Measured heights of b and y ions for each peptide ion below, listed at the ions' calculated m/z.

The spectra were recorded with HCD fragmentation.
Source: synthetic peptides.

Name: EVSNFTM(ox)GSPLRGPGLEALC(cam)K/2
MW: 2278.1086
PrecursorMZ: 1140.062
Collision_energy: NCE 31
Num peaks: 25
147.113 14 y1
229.118 8 b2
307.143 100 y2
316.150 4 b3
420.228 26 y3
430.193 7 b4
491.265 37 y4
577.262 15 b5
620.307 15 y5
727.893 4 y14++
851.934 5 y16++
887.466 11 y8
925.469 8 y17++
944.487 21 y9
982.490 7 y18++
1026.006 17 y19++
1100.588 14 y10
1310.725 34 y12
1335.636 9 b12
1392.658 5 b13
1397.757 11 y13
1454.778 30 y14
1702.861 4 y16
1788.859 6 b17
1859.896 4 b18

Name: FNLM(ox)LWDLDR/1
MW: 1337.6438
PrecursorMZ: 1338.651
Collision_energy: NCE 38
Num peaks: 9
175.119 100 y1
262.119 74 b2
290.146 8 y2
375.203 25 b3
403.230 80 y3
518.257 9 y4
522.238 4 b4
704.336 8 y5
817.420 12 y6

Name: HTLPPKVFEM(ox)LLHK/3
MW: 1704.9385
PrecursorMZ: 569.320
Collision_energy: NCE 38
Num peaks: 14
147.113 100 y1
225.129 8 b4++
239.114 71 b2
284.172 49 y2
352.198 43 b3
449.251 22 b4
546.303 15 b5
629.355 8 y10++
657.375 13 y5
677.881 29 y11++
780.424 54 b13++
786.418 18 y6
933.486 26 y7
1032.555 11 y8

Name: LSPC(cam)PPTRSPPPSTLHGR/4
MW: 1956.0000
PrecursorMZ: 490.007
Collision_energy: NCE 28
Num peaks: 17
175.119 5 y1
201.123 20 b2
232.140 3 y2
292.169 4 y5++
369.199 8 y3
468.257 2 y13+++
481.264 14 y9++
482.283 2 y4
500.607 52 y14+++
553.951 7 y15+++
586.302 32 y16+++
615.313 8 y17+++
701.881 12 y13++
738.369 10 b14++
750.408 100 y14++
767.416 5 y7
830.423 8 y15++

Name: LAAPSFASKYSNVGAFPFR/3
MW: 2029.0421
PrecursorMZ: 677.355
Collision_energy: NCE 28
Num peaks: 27
175.119 5 y1
185.128 58 b2
256.166 20 b3
283.658 2 y4++
322.187 2 y2
397.221 2 y7++
419.240 20 y3
566.309 16 y4
587.319 4 b6
637.346 12 y5
643.338 4 y11++
686.854 11 y12++
694.367 75 y6
722.373 18 y13++
793.436 11 y7
795.907 24 y14++
839.423 32 y15++
873.483 1 b9
887.949 100 y16++
907.478 7 y8
923.468 31 y17++
958.986 15 y18++
994.510 10 y9
1157.574 16 y10
1237.621 2 b12
1285.669 2 y11
1372.701 5 y12

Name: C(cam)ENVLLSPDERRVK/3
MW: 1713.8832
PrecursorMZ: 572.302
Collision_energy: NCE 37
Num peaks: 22
147.113 8 y1
246.181 3 y2
279.695 8 y4++
290.081 44 b2
344.217 58 y5++
401.730 1 y6++
402.282 3 y3
404.123 47 b3
450.257 13 y7++
493.773 35 y8++
503.192 9 b4
550.315 59 y9++
558.383 12 y4
606.857 100 y10++
616.276 1 b5
656.391 36 y11++
687.426 11 y5
713.412 77 y12++
777.934 16 y13++
899.506 3 y7
986.538 3 y8
1099.622 2 y9

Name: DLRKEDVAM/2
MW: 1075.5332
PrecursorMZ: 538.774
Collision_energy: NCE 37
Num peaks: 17
150.058 64 y1
221.095 29 y2
229.118 5 b2
320.164 1 y3
321.682 14 b5++
379.196 53 b6++
385.219 10 b3
428.730 11 b7++
464.248 5 b8++
481.260 4 y8++
513.314 7 b4
642.357 33 b5
692.328 1 y6
757.384 100 b6
848.429 1 y7
856.452 16 b7
927.489 12 b8

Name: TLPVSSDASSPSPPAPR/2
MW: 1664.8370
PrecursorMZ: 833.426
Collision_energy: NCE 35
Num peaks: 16
175.119 41 y1
215.139 21 b2
272.172 17 y2
312.192 12 b3
537.314 29 y5
624.346 26 y6
721.399 63 y7
726.360 42 y15++
808.431 31 y8
895.463 41 y9
966.500 38 y10
1081.527 36 y11
1168.559 32 y12
1255.591 100 y13
1354.660 14 y14
1451.713 28 y15

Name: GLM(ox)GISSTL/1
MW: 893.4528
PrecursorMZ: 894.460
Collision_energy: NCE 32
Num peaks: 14
132.102 1 y1
171.113 9 b2
233.150 7 y2
318.148 75 b3
320.182 3 y3
375.170 100 b4
407.214 3 y4
488.254 30 b5
520.298 1 y5
575.286 14 b6
577.319 2 y6
662.318 3 b7
724.355 4 y7
763.365 3 b8